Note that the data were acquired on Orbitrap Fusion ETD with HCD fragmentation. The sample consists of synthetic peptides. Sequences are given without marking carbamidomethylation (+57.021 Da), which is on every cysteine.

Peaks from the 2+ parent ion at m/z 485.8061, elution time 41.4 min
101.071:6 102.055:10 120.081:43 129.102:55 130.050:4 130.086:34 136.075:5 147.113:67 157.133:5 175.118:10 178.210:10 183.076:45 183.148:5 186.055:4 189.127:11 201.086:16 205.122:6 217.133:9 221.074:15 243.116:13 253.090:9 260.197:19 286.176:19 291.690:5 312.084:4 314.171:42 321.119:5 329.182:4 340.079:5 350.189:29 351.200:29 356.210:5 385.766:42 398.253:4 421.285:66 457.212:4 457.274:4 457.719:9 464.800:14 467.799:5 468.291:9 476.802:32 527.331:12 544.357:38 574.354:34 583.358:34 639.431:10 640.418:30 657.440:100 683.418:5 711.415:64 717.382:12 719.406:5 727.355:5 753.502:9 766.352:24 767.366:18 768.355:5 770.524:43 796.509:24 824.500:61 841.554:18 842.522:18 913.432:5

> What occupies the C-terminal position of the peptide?
Lysine, symbol K.

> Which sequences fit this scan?
[Acetyl]-SALLRQIK
P(correct): 0.90
Runners-up: -

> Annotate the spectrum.
imm Q: 101.071
a_1: 102.055
y_1-H2O: 129.102
b_1: 130.050
y_1-NH3: 130.086
y_1: 147.113
b_2-H2O: 183.076
b_2: 201.086
y_2: 260.197
a_3: 286.176
b_3: 314.171
b_6++: 356.210
y_6++: 385.766
internal-LRQ: 398.253
y_7++: 421.285
p-H2O++: 476.802
y_4-NH3: 527.331
y_4: 544.357
b_5: 583.358
y_5-NH3: 640.418
y_5: 657.440
a_6: 683.418
b_6: 711.415
y_6-NH3: 753.502
y_6: 770.524
a_7: 796.509
b_7: 824.500
y_7: 841.554

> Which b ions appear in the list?
b1, b2, b3, b5, b6 and b7.

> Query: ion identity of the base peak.
The signal at m/z 657.440 is annotated y_5: the last 5 residues (LRQIK), charge 1+.

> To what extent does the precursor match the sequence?
Theory gives m/z 485.8058; the error is then +0.5 ppm.